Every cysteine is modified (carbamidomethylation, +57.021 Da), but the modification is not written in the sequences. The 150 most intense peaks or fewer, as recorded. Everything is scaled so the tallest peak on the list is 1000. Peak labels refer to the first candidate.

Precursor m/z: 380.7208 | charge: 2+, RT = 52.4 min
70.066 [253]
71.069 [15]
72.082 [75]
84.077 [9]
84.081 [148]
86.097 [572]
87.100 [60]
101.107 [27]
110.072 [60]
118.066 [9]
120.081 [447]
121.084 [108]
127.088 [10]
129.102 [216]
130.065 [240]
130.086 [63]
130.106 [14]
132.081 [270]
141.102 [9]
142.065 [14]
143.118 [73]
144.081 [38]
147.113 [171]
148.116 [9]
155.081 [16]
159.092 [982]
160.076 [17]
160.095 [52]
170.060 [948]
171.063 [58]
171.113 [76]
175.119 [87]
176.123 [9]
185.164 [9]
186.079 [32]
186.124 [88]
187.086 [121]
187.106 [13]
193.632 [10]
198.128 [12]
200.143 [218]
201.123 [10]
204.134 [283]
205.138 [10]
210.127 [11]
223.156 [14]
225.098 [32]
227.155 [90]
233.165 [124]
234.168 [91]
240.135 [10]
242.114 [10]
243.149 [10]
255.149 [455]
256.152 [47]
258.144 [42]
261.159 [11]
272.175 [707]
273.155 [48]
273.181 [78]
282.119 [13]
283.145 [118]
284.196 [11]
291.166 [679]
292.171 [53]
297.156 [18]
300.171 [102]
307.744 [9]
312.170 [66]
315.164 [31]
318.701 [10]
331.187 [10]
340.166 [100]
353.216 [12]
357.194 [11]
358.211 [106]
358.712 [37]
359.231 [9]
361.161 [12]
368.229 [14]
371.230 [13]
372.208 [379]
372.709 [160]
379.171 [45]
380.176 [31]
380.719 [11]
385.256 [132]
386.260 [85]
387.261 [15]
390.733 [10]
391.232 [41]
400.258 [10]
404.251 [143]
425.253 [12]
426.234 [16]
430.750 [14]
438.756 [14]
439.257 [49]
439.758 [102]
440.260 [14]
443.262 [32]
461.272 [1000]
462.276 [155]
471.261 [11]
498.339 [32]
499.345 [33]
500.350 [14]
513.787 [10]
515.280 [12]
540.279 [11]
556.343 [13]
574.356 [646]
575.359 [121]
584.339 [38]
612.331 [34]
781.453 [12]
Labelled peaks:
147.113: y1
204.134: y2
291.166: y3
404.251: y4
461.272: y5
574.356: y6
300.171: b2
357.194: b3
129.102: y1-H2O
130.086: y1-NH3
186.124: y2-H2O
187.106: y2-NH3
273.155: y3-H2O
443.262: y5-H2O
556.343: y6-H2O
272.175: a2
372.208: precursor-NH3++
380.719: precursor++
143.118: internal LG-CO
171.113: internal LG
201.123: internal IS
240.135: internal GIS-H2O
258.144: internal GIS
284.196: internal LGI
315.164: internal GISG
371.230: internal LGIS
84.081: K-NH3 immonium
86.097: L/I immonium
101.107: K immonium
159.092: W immonium
87.100: L/I immonium M+1
130.106: y1-H2O M+1
148.116: y1 M+1
160.095: W immonium M+1
205.138: y2 M+1
273.181: a2 M+1
292.171: y3 M+1
372.709: precursor-NH3++ M+1
462.276: y5 M+1
575.359: y6 M+1
Assignment: WLGISGK [99%]
Modified residues: none; Elemental formula: C36H57N9O9; Theoretical neutral mass: 759.4279 Da; Mass error: -1.2 ppm; Intensity explained: 58%; Bond coverage: 6 of 6; Measured neutral mass: 759.427 Da

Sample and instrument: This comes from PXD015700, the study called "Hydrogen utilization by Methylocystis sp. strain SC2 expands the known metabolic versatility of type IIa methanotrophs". The biological source of the sample is Methylocystis hydrogenophila. The sample: strain: SC2; material: cells. Proteolytic enzyme: trypsin. Instrument = Q Exactive.